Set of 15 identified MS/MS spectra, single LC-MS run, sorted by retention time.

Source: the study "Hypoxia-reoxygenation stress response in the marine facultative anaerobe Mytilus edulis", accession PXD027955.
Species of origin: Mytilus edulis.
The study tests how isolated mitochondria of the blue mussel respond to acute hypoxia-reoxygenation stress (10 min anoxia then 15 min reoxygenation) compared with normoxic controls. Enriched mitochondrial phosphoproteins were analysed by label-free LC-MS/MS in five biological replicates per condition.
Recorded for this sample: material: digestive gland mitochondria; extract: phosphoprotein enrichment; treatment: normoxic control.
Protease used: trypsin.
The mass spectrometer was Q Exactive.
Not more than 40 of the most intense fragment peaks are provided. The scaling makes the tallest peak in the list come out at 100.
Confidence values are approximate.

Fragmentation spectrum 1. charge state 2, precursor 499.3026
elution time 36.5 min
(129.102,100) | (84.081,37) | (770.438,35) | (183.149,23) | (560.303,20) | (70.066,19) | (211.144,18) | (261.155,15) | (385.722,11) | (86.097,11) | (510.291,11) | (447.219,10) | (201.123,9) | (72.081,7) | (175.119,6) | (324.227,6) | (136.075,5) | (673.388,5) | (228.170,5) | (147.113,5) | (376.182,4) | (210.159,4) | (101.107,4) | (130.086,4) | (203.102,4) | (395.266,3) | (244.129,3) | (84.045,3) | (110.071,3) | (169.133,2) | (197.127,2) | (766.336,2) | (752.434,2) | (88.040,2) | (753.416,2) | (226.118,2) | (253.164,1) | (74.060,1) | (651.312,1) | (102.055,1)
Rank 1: KVPLLADNK
Conf.: 90%
Modified residues: none
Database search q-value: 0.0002
Observed mass: 996.591 Da
Fragment matches: Imm-P at 70.066 | Imm-V at 72.081 | Imm-K-NH3 at 84.081 | Imm-L/I at 86.097 | Imm-D at 88.040 | a1 at 101.107 | y1-H2O at 129.102 | y1-NH3 at 130.086 | y1 at 147.113 | internal VP-CO at 169.133 | internal VP at 197.127 | b2-H2O at 210.159 | b2-NH3 at 211.144 | b2 at 228.170 | y2-NH3 at 244.129 | y2 at 261.155 | internal PLL at 324.227 | y3 at 376.182 | y7++ at 385.722 | internal PLLA at 395.266 | y4 at 447.219 | internal PLLAD at 510.291 | y5 at 560.303 | y6 at 673.388 | y7-H2O at 752.434 | y7-NH3 at 753.416 | y7 at 770.438

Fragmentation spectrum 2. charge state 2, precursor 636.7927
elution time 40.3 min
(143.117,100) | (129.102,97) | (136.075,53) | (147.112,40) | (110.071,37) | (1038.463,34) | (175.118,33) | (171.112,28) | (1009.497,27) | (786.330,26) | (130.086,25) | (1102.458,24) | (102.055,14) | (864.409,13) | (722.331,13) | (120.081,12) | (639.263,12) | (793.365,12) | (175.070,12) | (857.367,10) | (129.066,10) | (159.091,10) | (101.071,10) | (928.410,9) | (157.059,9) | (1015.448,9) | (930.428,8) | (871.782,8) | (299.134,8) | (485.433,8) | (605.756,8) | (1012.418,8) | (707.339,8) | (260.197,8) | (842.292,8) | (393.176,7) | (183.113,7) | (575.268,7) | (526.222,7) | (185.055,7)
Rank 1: AVSSAAFM(ox)EESK
Conf.: 99%
Modified residues: oxidation on M8
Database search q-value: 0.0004
Observed mass: 1271.571 Da
Fragment matches: Imm-E at 102.055 | Imm-F at 120.081 | y1-H2O at 129.102 | y1-NH3 at 130.086 | a2 at 143.117 | y1 at 147.112 | b2 at 171.112 | y5-CH4SO at 575.268 | y5 at 639.263 | y6-CH4SO at 722.331 | y6 at 786.330 | y7-CH4SO at 793.365 | y7 at 857.367 | y8-CH4SO at 864.409 | y8 at 928.410 | y10-CH4SO at 1038.463 | y10 at 1102.458

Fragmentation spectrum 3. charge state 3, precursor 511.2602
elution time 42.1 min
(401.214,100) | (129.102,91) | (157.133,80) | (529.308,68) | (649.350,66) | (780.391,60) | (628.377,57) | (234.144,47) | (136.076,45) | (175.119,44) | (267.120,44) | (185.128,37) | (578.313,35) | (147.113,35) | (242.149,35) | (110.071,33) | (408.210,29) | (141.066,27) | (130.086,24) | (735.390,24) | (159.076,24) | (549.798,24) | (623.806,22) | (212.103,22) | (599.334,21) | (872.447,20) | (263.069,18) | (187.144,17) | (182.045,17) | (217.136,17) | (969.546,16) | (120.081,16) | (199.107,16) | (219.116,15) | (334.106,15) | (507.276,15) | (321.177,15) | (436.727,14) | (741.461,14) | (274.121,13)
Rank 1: ALTPNYHSEATISK
Conf.: 90%
Modified residues: none
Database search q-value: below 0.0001
Observed mass: 1530.759 Da
Fragment matches: Imm-H at 110.071 | y1-H2O at 129.102 | y1-NH3 at 130.086 | Imm-Y at 136.076 | y1 at 147.113 | a2 at 157.133 | b2 at 185.128 | y2 at 234.144 | y8++ at 436.727 | y11++ at 623.806 | y7 at 735.390 | y8 at 872.447
Apparently also in the isolation window: ADM(ox)VENNLVKPER (3+), giving y1 at 175.119 | b3 at 334.106 | y3 at 401.214 | y4 at 529.308 | y5 at 628.377 | y6 at 741.461 | y8 at 969.546

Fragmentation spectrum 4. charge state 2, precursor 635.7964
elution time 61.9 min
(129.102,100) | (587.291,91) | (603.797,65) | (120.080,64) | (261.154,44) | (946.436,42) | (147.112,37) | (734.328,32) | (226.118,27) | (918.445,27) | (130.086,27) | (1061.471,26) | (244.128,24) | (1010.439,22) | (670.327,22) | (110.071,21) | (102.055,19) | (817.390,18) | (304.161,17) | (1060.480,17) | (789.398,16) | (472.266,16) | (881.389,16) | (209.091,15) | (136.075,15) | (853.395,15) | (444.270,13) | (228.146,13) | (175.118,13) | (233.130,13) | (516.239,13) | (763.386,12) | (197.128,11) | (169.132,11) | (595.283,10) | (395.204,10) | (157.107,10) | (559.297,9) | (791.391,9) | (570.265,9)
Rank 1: RAPFDM(ox)FENK
Conf.: 99%
Modified residues: oxidation on M6
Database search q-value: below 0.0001
Observed mass: 1269.578 Da
Fragment matches: Imm-E at 102.055 | Imm-F at 120.080 | y1-H2O at 129.102 | y1-NH3 at 130.086 | y1 at 147.112 | b2 at 228.146 | y2-NH3 at 244.128 | y2 at 261.154 | a4 at 444.270 | b4 at 472.266 | a5 at 559.297 | b5-NH3 at 570.265 | b5 at 587.291 | prec-CH4SO++ at 603.797 | b6-CH4SO at 670.327 | b6 at 734.328 | a7 at 853.395 | b7 at 881.389 | b8-CH4SO at 946.436 | b8 at 1010.439 | b9-CH4SO at 1060.480

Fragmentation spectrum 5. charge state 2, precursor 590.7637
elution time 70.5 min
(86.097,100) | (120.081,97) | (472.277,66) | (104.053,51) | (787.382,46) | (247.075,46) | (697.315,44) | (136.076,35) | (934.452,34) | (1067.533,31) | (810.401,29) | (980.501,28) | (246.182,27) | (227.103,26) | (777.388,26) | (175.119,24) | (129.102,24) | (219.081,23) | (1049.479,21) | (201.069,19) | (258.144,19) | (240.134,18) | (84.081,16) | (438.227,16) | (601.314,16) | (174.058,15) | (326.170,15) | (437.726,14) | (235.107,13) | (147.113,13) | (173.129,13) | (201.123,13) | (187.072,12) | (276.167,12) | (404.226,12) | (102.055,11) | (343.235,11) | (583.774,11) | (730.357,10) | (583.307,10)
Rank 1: MDFGEEPEVK
Conf.: 99%
Modified residues: none
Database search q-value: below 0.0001
Observed mass: 1179.513 Da
Fragment matches: Imm-K-NH3 at 84.081 | Imm-E at 102.055 | Imm-M at 104.053 | Imm-F at 120.081 | y1-H2O at 129.102 | y1 at 147.113 | internal GE at 187.072 | a2 at 219.081 | internal EP at 227.103 | y2 at 246.182 | b2 at 247.075 | internal PEV at 326.170 | y4 at 472.277 | y5-H2O at 583.307 | y5 at 601.314 | y6 at 730.357 | y7 at 787.382 | y8 at 934.452 | y9 at 1049.479

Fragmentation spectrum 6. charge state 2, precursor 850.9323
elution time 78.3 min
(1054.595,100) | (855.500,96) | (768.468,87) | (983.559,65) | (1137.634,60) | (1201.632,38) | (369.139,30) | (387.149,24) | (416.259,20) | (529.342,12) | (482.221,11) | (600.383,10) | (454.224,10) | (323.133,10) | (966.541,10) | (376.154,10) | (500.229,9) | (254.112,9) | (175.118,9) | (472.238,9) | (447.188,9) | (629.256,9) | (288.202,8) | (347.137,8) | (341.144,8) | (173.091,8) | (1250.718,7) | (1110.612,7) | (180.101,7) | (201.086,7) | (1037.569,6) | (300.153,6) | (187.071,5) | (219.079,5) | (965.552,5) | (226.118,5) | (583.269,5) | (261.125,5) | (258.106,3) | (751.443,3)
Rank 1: EAADIM(ox)AQSPAAIQLR
Conf.: 99%
Modified residues: oxidation on M6
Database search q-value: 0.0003
Observed mass: 1699.850 Da
Fragment matches: a2 at 173.091 | y1 at 175.118 | internal AD at 187.071 | b2 at 201.086 | internal M(ox)A at 219.079 | b3-H2O at 254.112 | internal AAD at 258.106 | internal IM(ox) at 261.125 | y2 at 288.202 | internal ADI at 300.153 | internal M(ox)AQ at 347.137 | b4-H2O at 369.139 | internal DIM(ox) at 376.154 | b4 at 387.149 | y3 at 416.259 | internal ADIM(ox) at 447.188 | a5 at 472.238 | b5-H2O at 482.221 | b5 at 500.229 | y4 at 529.342 | b6-CH4SO at 583.269 | y5 at 600.383 | b6-H2O at 629.256 | y7-NH3 at 751.443 | y7 at 768.468 | y8 at 855.500 | y9-H2O at 965.552 | y9 at 983.559 | y10-NH3 at 1037.569 | y10 at 1054.595 | y11-CH4SO at 1137.634 | y11 at 1201.632 | y12-CH4SO at 1250.718

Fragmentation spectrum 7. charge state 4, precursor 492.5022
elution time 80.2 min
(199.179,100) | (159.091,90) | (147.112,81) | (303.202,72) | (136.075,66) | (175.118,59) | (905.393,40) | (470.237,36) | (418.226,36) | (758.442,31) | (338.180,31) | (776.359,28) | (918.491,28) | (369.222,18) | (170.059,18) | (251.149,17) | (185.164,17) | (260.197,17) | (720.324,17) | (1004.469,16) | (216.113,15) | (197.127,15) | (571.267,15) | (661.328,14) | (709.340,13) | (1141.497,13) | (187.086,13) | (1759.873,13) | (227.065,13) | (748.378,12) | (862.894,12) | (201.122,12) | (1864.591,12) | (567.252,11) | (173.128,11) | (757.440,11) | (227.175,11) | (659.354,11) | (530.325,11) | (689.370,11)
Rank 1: LIQDDKLHVEDGWDGVK
Conf.: 99%
Modified residues: none
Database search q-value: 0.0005
Observed mass: 1965.980 Da
Fragment matches: y1 at 147.112 | Imm-W at 159.091 | a2 at 199.179 | b2 at 227.175 | internal LH at 251.149 | y3 at 303.202 | y4 at 418.226 | y10++ at 571.267 | y6 at 661.328 | y7 at 776.359 | y8 at 905.393 | y9 at 1004.469

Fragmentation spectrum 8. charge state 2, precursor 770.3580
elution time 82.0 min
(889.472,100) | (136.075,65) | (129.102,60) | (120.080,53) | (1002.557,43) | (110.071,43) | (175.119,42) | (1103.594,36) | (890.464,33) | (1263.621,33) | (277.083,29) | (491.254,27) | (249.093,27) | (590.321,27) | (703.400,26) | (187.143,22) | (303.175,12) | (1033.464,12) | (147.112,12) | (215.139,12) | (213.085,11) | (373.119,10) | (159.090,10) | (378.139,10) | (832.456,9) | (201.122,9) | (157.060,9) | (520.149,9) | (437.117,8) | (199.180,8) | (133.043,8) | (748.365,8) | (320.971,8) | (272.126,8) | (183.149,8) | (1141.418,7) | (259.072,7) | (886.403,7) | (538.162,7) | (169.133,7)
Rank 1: M(ox)EC(cam)TLGEIVASGTR
Conf.: 99%
Modified residues: oxidation on M1 and carbamidomethylation on C3
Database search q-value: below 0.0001
Observed mass: 1538.701 Da
Fragment matches: Imm-C(cam) at 133.043 | y1 at 175.119 | internal TL-CO at 187.143 | b2-CH4SO at 213.085 | internal TL at 215.139 | a2 at 249.093 | b2-H2O at 259.072 | b2 at 277.083 | b3 at 437.117 | y5 at 491.254 | b4-H2O at 520.149 | b4 at 538.162 | y6 at 590.321 | y7 at 703.400 | y8 at 832.456 | y9 at 889.472 | y10 at 1002.557 | y11 at 1103.594 | y12 at 1263.621

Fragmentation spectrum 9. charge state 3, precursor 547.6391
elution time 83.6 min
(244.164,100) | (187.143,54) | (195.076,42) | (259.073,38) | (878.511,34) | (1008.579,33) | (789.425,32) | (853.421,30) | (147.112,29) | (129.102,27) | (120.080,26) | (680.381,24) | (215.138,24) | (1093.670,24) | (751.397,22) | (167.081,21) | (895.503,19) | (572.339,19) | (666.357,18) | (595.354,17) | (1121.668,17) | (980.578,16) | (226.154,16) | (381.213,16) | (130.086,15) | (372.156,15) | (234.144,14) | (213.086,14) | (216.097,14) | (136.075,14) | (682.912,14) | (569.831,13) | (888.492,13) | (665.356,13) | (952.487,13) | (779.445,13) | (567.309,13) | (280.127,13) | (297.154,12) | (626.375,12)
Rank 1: EM(ox)LLRPDVVSQIPK
Conf.: 90%
Modified residues: oxidation on M2
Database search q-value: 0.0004
Observed mass: 1639.895 Da
Fragment matches: y1-H2O at 129.102 | y1-NH3 at 130.086 | y1 at 147.112 | b2-CH4SO at 213.086 | y2-H2O at 226.154 | y2 at 244.164 | b2-H2O at 259.073 | b3-H2O at 372.156 | y10++ at 569.831 | y5 at 572.339 | b5-CH4SO at 595.354 | y11++ at 626.375 | y12++ at 682.912 | b7-H2O at 853.421 | b8-H2O at 952.487

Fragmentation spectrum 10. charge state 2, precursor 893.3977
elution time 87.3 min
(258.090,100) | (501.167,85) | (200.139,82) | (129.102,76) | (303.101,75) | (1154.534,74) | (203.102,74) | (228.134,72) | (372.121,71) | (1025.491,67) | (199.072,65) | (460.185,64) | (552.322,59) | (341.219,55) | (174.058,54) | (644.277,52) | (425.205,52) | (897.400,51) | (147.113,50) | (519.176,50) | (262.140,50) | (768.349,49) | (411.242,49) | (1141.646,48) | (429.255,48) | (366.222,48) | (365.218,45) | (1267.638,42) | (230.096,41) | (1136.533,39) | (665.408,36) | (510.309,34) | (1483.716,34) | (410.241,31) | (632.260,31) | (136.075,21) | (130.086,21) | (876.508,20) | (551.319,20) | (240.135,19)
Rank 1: (ac)-MESEIEKESQQYDK
Conf.: 99%
Modified residues: acetylation on the N-terminus
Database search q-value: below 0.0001
Observed mass: 1784.781 Da
Fragment matches: y1-H2O at 129.102 | y1-NH3 at 130.086 | Imm-Y at 136.075 | y1 at 147.113 | b1 at 174.058 | y2 at 262.140 | b2 at 303.101 | b3-H2O at 372.121 | y3 at 425.205 | b4-H2O at 501.167 | b4 at 519.176 | b5 at 632.260 | y6 at 768.349 | y7 at 897.400 | y8 at 1025.491 | y9-H2O at 1136.533 | y9 at 1154.534

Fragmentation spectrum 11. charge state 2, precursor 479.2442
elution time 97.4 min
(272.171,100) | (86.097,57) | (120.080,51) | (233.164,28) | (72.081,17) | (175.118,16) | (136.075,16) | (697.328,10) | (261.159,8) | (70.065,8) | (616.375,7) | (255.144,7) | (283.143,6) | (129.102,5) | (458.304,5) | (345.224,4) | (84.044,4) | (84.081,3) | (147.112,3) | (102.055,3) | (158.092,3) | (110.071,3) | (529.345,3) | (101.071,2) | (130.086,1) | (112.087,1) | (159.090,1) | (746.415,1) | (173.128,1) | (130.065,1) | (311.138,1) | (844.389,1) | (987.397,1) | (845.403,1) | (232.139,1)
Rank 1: LFYFDPR
Conf.: 95%
Modified residues: none
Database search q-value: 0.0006
Observed mass: 956.474 Da
Fragment matches: Imm-P at 70.065 | Imm-L/I at 86.097 | Imm-R-NH3 at 112.087 | Imm-F at 120.080 | Imm-Y at 136.075 | y1-NH3 at 158.092 | y1 at 175.118 | a2 at 233.164 | y2-NH3 at 255.144 | b2 at 261.159 | y2 at 272.171 | internal FY-CO at 283.143 | internal FY at 311.138 | y5 at 697.328 | y6 at 844.389

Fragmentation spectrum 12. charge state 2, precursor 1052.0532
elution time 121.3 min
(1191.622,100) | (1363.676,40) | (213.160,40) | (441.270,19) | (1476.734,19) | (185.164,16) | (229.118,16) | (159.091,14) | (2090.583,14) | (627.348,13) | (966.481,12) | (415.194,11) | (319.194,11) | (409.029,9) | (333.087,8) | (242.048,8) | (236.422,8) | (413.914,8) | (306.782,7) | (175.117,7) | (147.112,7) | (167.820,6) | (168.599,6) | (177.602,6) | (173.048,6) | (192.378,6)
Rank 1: VIVEWLGDPKEELEFTAK
Conf.: 90%
Modified residues: none
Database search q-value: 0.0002
Observed mass: 2102.092 Da
Fragment matches: y1 at 147.112 | Imm-W at 159.091 | a2 at 185.164 | b2 at 213.160 | internal VE at 229.118 | y3 at 319.194 | internal VEW at 415.194 | b4 at 441.270 | b5 at 627.348 | y8 at 966.481 | y10 at 1191.622 | y12 at 1363.676 | y13 at 1476.734

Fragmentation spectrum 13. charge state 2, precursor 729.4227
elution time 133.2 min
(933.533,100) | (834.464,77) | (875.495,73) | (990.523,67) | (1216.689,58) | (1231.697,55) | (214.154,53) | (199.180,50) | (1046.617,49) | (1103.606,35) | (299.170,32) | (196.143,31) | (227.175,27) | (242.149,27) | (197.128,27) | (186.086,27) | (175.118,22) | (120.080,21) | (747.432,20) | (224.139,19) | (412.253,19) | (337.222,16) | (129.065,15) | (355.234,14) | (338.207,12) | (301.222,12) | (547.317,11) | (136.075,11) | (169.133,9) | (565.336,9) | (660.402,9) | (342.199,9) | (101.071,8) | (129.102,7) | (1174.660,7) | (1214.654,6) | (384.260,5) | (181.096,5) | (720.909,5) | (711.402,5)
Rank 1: QILIDFPTLIER
Conf.: 90%
Modified residues: none
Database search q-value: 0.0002
Observed mass: 1456.831 Da
Fragment matches: a1 at 101.071 | Imm-F at 120.080 | y1 at 175.118 | internal IL-CO at 199.180 | a2 at 214.154 | b2-H2O at 224.139 | internal IL at 227.175 | b2 at 242.149 | b3-H2O at 337.222 | b3-NH3 at 338.207 | internal LID at 342.199 | b3 at 355.234 | b5-H2O at 565.336 | y6-NH3 at 711.402 | prec-NH3++ at 720.909 | y7 at 875.495 | y8 at 990.523 | y9 at 1103.606 | y10 at 1216.689

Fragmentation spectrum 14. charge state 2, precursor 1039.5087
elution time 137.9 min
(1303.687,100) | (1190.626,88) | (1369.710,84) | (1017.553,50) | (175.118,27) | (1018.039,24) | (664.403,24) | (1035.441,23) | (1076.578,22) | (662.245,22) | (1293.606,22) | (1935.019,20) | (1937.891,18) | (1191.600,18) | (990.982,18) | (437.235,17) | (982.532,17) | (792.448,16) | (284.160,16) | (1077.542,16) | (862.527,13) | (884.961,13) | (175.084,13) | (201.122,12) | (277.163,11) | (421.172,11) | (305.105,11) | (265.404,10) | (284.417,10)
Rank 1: GSESDWIINGVNHFSIFR
Conf.: 90%
Modified residues: none
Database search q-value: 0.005
Observed mass: 2077.003 Da
Fragment matches: y1 at 175.118 | b6 at 662.245 | y9 at 1076.578 | y10 at 1190.626 | y11 at 1303.687

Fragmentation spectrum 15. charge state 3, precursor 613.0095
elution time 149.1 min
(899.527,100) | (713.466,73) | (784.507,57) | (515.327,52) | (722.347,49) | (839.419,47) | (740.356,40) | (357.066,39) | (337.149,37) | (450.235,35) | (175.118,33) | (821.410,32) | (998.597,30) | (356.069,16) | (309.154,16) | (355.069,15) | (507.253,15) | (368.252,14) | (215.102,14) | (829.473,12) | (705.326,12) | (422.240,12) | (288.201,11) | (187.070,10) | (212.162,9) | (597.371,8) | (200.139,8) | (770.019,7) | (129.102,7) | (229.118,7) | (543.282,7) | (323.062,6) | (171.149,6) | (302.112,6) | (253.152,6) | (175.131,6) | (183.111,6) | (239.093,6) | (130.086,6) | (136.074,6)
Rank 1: QPGAIGSEVVDAVVNLIR
Conf.: 90%
Modified residues: none
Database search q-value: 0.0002
Observed mass: 1836.007 Da
Fragment matches: y1 at 175.118 | internal DA at 187.070 | internal VD at 215.102 | internal EV at 229.118 | y2 at 288.201 | b4-NH3 at 337.149 | b5-NH3 at 450.235 | b6-NH3 at 507.253 | y4 at 515.327 | y5-NH3 at 597.371 | y6 at 713.466 | b8-H2O at 722.347 | b8 at 740.356 | y7 at 784.507 | b9-H2O at 821.410 | b9 at 839.419 | y8 at 899.527 | y9 at 998.597